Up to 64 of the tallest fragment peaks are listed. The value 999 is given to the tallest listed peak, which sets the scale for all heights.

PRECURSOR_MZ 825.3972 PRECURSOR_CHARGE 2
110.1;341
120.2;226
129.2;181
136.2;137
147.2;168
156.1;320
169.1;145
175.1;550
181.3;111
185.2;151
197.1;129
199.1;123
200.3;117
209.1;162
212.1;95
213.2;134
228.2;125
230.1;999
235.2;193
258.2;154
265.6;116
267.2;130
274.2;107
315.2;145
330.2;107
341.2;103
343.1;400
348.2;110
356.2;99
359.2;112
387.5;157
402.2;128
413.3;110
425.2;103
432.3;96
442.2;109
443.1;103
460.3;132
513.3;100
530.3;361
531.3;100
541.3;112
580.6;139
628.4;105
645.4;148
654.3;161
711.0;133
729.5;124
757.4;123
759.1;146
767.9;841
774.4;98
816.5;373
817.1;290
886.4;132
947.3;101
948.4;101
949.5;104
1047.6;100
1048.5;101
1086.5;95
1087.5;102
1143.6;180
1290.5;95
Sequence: DNIFGSIEEDAQRR (99%)
Modified residues: none
Chemical formula: C68H108N22O26
Intensity explained: 48%
Bonds covered: 7 of 13
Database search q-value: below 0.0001
Precursor neutral mass: 1648.780 Da
Stretches of unproven order: F4-E8, A11-R13
Peak labels: 120.2 = imm(F); 175.1 = y1; 212.1 = b2-H2O; 213.2 = b2-NH3; 230.1 = b2; 315.2 = a3; 343.1 = b3; 513.3 = y4-NH3; 530.3 = y4; 531.3 = y4 isotope; 628.4 = y5-NH3; 645.4 = y5; 654.3 = y11^2; 711.0 = y12^2; 729.5 = b7-H2O or b13-H2O^2; 757.4 = y6-NH3; 767.9 = y13^2; 774.4 = y6; 816.5 = prec-H2O^2; 886.4 = y7-NH3; 1086.5 = y9-NH3

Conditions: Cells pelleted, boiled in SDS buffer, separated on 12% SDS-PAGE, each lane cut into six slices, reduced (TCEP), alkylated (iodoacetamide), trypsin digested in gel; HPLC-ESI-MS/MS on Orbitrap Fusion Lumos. Sample conditions: organism: Salmonella enterica serovar Typhimurium; material: cells; medium: M9CA medium with glucose. The enzyme used for digestion was trypsin. The instrument used was Orbitrap Fusion Lumos. MS2 resolution: low (0.5 m/z tolerance).